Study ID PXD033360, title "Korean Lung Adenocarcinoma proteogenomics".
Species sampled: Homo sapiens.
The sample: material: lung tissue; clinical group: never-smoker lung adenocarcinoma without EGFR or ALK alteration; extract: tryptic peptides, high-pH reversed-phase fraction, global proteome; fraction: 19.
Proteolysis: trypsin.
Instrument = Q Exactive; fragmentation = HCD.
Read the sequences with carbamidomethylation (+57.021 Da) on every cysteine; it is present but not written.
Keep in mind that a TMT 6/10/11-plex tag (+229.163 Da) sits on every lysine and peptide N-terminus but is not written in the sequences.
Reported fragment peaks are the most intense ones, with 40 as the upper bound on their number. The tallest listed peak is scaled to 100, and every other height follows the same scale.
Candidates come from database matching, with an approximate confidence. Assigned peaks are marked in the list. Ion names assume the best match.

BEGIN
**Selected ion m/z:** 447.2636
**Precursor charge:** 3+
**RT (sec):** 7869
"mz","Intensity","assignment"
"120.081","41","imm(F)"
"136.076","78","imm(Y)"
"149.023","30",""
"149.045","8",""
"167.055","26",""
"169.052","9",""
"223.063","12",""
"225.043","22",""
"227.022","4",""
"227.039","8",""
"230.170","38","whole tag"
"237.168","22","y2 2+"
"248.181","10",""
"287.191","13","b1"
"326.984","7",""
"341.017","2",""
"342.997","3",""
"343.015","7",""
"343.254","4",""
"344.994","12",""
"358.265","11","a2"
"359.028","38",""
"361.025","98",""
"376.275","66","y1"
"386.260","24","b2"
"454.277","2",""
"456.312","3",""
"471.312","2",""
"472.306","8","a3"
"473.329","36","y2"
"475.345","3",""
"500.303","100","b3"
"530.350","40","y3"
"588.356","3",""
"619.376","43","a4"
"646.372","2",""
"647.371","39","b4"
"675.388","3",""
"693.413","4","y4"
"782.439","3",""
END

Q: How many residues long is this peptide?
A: The peptide has 8 residues.

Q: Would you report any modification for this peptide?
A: Nope.

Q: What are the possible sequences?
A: GVNFYGPK (confidence 0.99)

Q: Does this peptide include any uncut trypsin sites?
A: None present.

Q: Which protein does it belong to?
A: DDB1- and CUL4-associated factor 8 (DCAF8, Q5TAQ9), residues 439 to 446.

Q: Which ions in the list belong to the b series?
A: b1, b2, b3 and b4.

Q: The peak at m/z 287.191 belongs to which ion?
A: Identity of m/z 287.191: b1 - the first residue (G), charge 1+.